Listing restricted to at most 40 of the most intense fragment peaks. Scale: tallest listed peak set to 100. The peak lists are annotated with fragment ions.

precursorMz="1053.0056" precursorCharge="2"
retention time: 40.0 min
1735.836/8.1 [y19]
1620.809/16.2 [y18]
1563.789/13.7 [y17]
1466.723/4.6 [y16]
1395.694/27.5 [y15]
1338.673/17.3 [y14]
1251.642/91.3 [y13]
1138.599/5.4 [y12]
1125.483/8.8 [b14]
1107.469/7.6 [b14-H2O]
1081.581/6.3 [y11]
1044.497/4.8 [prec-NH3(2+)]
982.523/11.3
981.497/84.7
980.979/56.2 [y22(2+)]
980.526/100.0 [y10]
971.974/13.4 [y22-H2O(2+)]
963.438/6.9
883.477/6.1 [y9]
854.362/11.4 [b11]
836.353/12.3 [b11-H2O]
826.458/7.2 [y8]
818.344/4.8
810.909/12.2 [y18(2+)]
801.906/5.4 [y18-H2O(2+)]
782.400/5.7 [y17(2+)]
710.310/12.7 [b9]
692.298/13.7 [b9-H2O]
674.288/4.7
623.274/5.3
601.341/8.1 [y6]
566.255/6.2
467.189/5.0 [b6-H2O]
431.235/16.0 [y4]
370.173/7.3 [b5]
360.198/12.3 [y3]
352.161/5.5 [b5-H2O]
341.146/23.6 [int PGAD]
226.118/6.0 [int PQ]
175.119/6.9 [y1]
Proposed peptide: GSPGADGPAGSP(+15.99)GTPGPQGIAGQR (probable)
Molecular formula: C86H137N29O33
Monoisotopic mass: 2103.9934 Da
Explained intensity: 82%
Backbone bonds with an ion: 17 of 23
Taxon: Mus musculus
Observed mass: 2103.997 Da

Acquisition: Sample species: Mus musculus. Conditions of this sample: strain: C57BL/6J; genotype: wild type; material: peritoneum; site: distant wound; treatment: surface matrix labeling with NHS-biotin and distant injury; time: 24 hours post injury; extract: streptavidin pulldown of biotin-labeled matrix. Protease used: trypsin. Instrument and fragmentation method: Q Exactive HF, HCD.